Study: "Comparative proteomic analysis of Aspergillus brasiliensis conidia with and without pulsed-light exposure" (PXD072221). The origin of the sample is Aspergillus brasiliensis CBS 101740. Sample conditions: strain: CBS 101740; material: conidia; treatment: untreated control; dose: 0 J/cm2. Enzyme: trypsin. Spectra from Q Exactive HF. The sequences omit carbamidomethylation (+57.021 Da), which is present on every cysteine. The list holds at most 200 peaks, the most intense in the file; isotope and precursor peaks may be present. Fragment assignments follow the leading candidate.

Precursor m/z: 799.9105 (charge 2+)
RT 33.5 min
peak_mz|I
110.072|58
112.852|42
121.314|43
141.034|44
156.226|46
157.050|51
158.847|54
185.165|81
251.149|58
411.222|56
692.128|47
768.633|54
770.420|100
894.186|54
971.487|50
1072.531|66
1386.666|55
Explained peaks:
ion	m/z
y7	770.420
y9	971.487
y10	1072.531
y13	1386.666
a2	185.165
Call: LVENATSNPEQAIGR - 90%
Mods: none; Molecular formula: C66H111N21O25; Calculated monoisotopic mass: 1597.8060 Da; Cleavages seen: 4 of 14; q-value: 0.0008; Protein's organism: Aspergillus brasiliensis; Observed mass: 1597.806 Da; Stretches of unproven order: L1-V2, E3-A5, S7-N8, P9-R15